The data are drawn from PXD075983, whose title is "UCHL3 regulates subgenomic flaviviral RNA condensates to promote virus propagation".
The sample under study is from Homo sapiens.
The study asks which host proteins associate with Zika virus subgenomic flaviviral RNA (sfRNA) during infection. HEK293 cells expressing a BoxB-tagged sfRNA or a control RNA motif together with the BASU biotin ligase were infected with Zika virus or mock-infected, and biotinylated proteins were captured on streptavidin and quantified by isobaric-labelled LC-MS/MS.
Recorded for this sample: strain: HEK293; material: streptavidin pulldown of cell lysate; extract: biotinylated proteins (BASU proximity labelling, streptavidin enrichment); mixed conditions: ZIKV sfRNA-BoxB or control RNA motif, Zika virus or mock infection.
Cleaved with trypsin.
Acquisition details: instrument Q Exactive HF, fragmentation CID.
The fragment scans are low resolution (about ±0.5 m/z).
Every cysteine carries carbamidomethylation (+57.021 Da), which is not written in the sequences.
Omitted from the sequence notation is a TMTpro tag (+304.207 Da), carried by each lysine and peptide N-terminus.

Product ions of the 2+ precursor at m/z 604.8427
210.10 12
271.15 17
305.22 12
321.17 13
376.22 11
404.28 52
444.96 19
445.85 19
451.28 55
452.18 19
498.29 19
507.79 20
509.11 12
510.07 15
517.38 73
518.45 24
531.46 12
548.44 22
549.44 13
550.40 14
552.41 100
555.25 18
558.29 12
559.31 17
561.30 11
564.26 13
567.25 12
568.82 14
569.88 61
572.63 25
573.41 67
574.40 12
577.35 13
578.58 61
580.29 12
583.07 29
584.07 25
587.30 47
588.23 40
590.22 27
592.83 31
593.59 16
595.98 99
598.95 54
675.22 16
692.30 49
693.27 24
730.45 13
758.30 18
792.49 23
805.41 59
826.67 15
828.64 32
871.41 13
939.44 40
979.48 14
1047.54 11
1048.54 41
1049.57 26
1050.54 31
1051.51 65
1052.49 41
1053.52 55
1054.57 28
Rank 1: VLPPCYR, good, 90%
Modified residues: only the fixed ones; Chemical formula: C49[13C]7H90N12[15N]2O13S; Theoretical neutral mass: 1207.6708 Da; Precursor error: +0.0 ppm; Share of listed intensity explained: 23%; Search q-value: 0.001; Protein's organism: Homo sapiens; Neutral mass: 1207.671 Da
Marked peaks:
y2-NH3	321.17
a1	376.22
b1	404.28
y3	498.29
b2	517.38
b2 isotope	518.45
parent-H2O++	595.98
y5	692.30
y5 isotope	693.27
y6	805.41
b5	871.41